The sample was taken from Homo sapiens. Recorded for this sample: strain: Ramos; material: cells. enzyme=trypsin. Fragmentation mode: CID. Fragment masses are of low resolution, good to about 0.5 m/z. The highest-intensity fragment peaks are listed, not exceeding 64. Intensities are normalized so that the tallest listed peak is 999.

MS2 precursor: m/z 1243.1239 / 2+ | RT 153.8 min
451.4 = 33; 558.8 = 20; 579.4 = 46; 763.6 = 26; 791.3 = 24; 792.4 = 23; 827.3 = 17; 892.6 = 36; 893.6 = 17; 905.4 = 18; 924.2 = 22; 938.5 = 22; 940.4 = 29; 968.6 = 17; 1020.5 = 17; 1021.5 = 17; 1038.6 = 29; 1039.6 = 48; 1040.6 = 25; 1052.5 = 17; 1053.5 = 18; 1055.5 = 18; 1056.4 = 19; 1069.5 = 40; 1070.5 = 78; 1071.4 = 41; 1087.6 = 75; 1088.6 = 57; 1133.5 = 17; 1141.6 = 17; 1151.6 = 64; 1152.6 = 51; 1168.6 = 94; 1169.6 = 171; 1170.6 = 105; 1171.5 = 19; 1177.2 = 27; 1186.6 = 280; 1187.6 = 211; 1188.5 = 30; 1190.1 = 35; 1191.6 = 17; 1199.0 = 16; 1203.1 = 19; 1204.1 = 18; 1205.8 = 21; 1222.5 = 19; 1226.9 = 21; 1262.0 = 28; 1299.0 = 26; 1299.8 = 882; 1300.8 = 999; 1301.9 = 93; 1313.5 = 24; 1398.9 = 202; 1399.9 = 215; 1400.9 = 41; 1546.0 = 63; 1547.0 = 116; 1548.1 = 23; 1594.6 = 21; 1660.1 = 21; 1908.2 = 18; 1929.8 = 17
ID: MSNYDTDLFVPYFEAIQK(+304.21), probability 99%
Mods: a TMTpro tag on K18; Error: +5.0 ppm; Matched intensity: 57%; Bonds covered: 8 of 17; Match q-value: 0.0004; Stretches of unproven order: M1-L8, P11-Y12, A15-I16
Fragment matches: 451.4 -> y1, 579.4 -> y2, 763.6 -> y4, 892.6 -> y5, 893.6 -> y5 isotope, 940.4 -> b8, 1039.6 -> y6, 1040.6 -> y6 isotope, 1069.5 -> b9-18, 1070.5 -> b9-17, 1071.4 -> b9-17 isotope, 1087.6 -> b9, 1088.6 -> b9 isotope, 1168.6 -> b10-18 or y17-18^2+, 1169.6 -> b10-17, 1170.6 -> b10-17 isotope, 1186.6 -> b10, 1187.6 -> b10 isotope, 1299.8 -> y8, 1398.9 -> y9, 1399.9 -> y9 isotope, 1546.0 -> y10